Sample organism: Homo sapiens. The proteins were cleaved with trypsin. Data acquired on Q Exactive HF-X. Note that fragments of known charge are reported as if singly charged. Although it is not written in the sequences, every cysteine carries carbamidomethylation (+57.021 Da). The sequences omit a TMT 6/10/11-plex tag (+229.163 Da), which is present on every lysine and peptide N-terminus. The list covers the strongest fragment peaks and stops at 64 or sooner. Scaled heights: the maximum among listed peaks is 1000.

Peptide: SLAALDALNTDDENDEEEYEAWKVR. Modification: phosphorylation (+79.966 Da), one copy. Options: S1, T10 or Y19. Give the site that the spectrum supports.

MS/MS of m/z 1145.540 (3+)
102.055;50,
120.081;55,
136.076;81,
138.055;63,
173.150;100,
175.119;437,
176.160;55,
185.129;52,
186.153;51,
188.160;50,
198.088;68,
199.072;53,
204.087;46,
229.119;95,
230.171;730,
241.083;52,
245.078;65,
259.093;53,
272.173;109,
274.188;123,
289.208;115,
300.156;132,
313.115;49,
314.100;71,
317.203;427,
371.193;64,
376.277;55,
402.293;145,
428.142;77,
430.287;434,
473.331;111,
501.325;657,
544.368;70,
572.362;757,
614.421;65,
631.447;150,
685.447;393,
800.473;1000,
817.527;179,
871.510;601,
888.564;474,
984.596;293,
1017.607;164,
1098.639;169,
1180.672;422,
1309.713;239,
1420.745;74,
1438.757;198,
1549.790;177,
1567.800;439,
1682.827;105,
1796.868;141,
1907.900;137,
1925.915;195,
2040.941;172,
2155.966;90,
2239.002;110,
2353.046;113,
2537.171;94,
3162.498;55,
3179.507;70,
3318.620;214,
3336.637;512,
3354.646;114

Modification site T10, peptide SLAALDALNT[Phospho]DDENDEEEYEAWKVR. T10 accounts for b3 at 501.325, b4 at 572.362 and b6 at 800.473, which S1 cannot do. There is a fit between y7 at 1180.672, y8 at 1309.713 and y10 at 1567.800 and T10, and none between y7 at 1180.672, y8 at 1309.713 and y10 at 1567.800 and Y19.

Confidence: 0.99
Peak identities: [(102.055, "immonium E"), (136.076, "immonium Y"), (175.119, "y1"), (185.129, "internal LA"), (229.119, "internal LD"), (230.171, "whole tag"), (241.083, "internal EE-H2O"), (245.078, "internal DE"), (259.093, "internal EE"), (274.188, "y2"), (289.208, "a1"), (300.156, "internal ALD"), (317.203, "b1"), (371.193, "internal AALD"), (402.293, "a2"), (430.287, "b2"), (473.331, "a3"), (501.325, "b3"), (544.368, "a4"), (572.362, "b4"), (614.421, "y3-NH3"), (631.447, "y3"), (685.447, "b5"), (800.473, "b6"), (817.527, "y4"), (871.510, "b7"), (888.564, "y5"), (984.596, "b8"), (1017.607, "y6"), (1098.639, "b9"), (1180.672, "y7"), (1309.713, "y8"), (1420.745, "y9-H2O"), (1438.757, "y9"), (1549.790, "y10-H2O"), (1567.800, "y10"), (1682.827, "y11"), (1796.868, "y12"), (1907.900, "y13-H2O"), (1925.915, "y13"), (2040.941, "y14"), (2155.966, "y15"), (2239.002, "y16-H3PO4"), (2353.046, "y17-H3PO4"), (2537.171, "y19-H3PO4"), (3162.498, "b24-H3PO4")]